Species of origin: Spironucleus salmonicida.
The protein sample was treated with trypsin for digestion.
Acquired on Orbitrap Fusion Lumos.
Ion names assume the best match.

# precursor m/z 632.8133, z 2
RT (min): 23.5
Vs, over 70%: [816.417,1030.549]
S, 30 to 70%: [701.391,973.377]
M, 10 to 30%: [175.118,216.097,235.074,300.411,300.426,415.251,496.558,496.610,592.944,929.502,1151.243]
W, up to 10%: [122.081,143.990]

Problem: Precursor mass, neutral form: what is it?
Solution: 1263.612 Da, which is the difference m/z − 1.00728 multiplied by 2.

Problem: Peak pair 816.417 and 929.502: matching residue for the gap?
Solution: The difference is 113.085, which corresponds to leucine or isoleucine (L/I), residue mass 113.084.

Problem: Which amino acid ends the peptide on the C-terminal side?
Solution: R (arginine).

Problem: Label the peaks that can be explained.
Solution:
- 175.118: y1
- 235.074: b2
- 701.391: y6
- 816.417: y7
- 929.502: y8
- 1030.549: y9

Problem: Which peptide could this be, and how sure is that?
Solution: SM(ox)TLDEVANIR - almost certain

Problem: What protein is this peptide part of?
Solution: Cleavage/polyadenylation specificity factor A subunit C-terminal domain-containing protein (SS50377_14098, V6LZ44), residues 1138 to 1148.